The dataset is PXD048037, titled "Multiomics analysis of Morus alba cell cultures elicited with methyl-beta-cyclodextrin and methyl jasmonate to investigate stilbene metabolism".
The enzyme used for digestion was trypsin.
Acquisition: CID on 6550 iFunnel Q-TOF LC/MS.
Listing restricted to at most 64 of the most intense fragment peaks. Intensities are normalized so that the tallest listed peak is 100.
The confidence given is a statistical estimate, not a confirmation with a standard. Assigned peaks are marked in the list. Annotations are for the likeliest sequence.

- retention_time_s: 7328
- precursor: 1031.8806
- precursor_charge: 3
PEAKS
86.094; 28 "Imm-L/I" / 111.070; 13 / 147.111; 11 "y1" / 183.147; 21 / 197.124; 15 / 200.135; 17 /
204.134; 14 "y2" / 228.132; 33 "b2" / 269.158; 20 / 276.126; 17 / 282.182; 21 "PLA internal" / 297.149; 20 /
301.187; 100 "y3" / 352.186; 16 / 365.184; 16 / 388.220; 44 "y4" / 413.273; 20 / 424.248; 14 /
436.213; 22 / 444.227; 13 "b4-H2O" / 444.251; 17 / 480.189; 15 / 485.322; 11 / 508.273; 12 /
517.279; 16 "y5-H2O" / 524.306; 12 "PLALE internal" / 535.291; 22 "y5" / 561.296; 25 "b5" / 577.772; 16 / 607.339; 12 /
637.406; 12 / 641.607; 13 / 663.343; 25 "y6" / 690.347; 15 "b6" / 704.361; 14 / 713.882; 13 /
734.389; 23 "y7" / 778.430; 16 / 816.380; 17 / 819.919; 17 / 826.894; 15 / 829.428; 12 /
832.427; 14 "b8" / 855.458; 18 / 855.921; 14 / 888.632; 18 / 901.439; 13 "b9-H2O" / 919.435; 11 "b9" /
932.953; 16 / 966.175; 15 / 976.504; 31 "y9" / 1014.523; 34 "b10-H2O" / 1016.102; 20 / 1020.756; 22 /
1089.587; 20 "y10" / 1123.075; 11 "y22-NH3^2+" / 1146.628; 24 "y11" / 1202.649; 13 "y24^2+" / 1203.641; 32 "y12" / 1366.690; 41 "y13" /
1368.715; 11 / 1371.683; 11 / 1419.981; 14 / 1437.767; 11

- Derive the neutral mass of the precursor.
  First m/z − 1.00728, then × 3: 3092.620 Da.

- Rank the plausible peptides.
  NLSFVEAASLPLALETAYGGLELAQFSPGK 99%